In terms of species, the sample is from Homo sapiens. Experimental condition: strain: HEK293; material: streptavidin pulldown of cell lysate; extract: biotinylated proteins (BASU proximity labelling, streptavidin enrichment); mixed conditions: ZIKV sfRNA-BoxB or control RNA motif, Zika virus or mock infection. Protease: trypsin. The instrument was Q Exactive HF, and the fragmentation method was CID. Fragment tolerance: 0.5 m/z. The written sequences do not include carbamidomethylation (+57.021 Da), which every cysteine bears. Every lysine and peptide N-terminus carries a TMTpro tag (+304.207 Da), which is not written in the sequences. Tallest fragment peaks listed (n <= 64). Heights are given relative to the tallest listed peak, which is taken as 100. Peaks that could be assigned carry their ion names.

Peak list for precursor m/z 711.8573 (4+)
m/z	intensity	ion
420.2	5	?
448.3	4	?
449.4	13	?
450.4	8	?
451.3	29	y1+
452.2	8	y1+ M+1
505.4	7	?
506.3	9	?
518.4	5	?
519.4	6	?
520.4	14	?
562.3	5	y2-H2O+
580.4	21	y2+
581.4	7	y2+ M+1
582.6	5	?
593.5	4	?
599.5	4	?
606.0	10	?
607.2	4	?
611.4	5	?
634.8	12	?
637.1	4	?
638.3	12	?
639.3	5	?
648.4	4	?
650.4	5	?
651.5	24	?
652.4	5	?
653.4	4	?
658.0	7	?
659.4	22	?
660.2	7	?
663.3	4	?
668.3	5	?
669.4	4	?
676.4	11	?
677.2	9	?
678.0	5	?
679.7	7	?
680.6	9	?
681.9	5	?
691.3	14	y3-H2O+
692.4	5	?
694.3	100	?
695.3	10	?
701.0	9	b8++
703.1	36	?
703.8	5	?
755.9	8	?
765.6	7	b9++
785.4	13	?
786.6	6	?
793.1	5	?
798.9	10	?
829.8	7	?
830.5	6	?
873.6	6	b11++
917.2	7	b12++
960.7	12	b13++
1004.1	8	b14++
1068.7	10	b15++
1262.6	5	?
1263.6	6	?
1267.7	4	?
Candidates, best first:
1. KADSSSSEEESSSSEEEK (prob. 99%)
Modifications: only the fixed ones | Molecular formula: C97[13C]21H193N23[15N]6O50 | Mass error: +0.8 ppm | Matched intensity: 22% | Bonds covered: 9 of 17 | Protein: Nucleolar and coiled-body phosphoprotein 1 (NOLC1, Q14978) | Protein positions: 420-437 | Order taken from the database: K1-E8, E10-S11